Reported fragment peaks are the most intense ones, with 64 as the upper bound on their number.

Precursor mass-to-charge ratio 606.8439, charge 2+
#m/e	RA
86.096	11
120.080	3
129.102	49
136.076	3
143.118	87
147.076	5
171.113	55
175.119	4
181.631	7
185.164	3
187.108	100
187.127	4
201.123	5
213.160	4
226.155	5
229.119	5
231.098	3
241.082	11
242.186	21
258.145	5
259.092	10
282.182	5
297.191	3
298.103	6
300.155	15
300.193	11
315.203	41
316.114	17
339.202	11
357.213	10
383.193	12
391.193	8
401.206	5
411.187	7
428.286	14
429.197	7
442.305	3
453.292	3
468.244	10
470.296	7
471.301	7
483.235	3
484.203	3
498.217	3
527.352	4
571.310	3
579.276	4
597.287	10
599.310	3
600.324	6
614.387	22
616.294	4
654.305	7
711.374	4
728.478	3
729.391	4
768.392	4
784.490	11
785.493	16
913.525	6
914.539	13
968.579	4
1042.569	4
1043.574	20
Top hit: AVEEGISVIKPA (99%)
Chemical formula: C54H93N13O18 | Mass error: -2.4 ppm | Matched intensity: 67% | Backbone bonds with an ion: 8 of 11 | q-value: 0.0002
Ions assigned: y2 at 187.108 | y3 at 315.203 | y4 at 428.286 | y5 at 527.352 | y6 at 614.387 | y8 at 784.490 | y9 at 913.525 | y10 at 1042.569 | b2 at 171.113 | b3 at 300.155 | b4 at 429.197 | y3-H2O at 297.191 | b4-H2O at 411.187 | a2 at 143.118 | a4 at 401.206 | VI-CO internal at 185.164 | IS internal at 201.123 | VI internal at 213.160 | KP internal at 226.155 | VE internal at 229.119 | EE-CO internal at 231.098 | EE-H2O internal at 241.082 | IK internal at 242.186 | GIS internal at 258.145 | EE internal at 259.092 | ISV-H2O internal at 282.182 | EEG-H2O internal at 298.103 | ISV internal at 300.193 | EEG internal at 316.114 | GISV internal at 357.213 | imm. L/I at 86.096

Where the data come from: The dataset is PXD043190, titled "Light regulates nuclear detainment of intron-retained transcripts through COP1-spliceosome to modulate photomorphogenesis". Source organism: Arabidopsis thaliana. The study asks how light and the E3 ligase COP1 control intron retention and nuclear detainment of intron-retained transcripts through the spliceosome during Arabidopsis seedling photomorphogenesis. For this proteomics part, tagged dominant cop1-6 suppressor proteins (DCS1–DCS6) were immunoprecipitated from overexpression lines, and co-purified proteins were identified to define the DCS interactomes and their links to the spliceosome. Conditions of this sample: genotype: DCS2 overexpression (YFP tag); treatment: immunoprecipitation bait DCS2 (YFP tag). Protease for the digest: trypsin. Which instrument and fragmentation? Orbitrap Fusion and HCD.